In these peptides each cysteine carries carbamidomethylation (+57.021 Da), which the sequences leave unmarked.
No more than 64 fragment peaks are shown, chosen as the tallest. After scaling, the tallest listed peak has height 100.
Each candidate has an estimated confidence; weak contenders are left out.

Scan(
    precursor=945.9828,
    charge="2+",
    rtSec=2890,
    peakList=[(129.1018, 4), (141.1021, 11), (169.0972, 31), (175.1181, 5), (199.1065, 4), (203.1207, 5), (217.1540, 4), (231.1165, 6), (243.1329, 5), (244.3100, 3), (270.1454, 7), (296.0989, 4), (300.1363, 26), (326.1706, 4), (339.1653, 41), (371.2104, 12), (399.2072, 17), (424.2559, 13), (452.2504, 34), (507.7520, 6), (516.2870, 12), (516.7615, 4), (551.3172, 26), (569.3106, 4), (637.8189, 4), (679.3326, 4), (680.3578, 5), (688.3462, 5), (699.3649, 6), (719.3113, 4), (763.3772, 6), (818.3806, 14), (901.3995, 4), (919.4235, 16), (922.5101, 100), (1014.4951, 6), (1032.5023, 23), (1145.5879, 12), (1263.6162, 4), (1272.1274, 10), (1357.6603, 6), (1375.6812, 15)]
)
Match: KETCEAVTIIETPAMVV 0.99
PTMs: only the fixed ones; Molecular formula: C81H139N19O28S2; Calculated monoisotopic mass: 1889.9478 Da; Precursor mass error: +1.7 ppm; Explained intensity: 37%; Cleavages seen: 8 of 16; Precursor neutral mass: 1889.951 Da; Peptide ends: one end was not made by the enzyme; Residues the ladder does not order: K1-A6, P13-M15
Labelled peaks:
217.1540	y2
270.1454	int. TPA
300.1363	int. PAM
399.2072	int. PAMV
507.7520	b9-H2O²⁺
516.2870	y5
516.7615	b9²⁺
637.8189	b11²⁺
679.3326	b12-H2O²⁺
688.3462	b12²⁺
719.3113	b6
763.3772	b14-H2O²⁺
818.3806	b7
901.3995	b8-H2O
919.4235	b8
1014.4951	b9-H2O
1032.5023	b9
1145.5879	b10
1357.6603	b12-H2O
1375.6812	b12

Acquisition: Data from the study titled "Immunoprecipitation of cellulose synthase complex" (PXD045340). Source species: Arabidopsis thaliana. Conditions of this sample: material: seedlings; genotype: expressing LTi6b-GFP; treatment: control bait LTi6b-GFP; time: 10 days old; extract: GFP-Trap immunoprecipitation, on-bead trypsin digest. Peptides were generated by digestion with trypsin. Fragmentation: HCD; instrument: Q Exactive.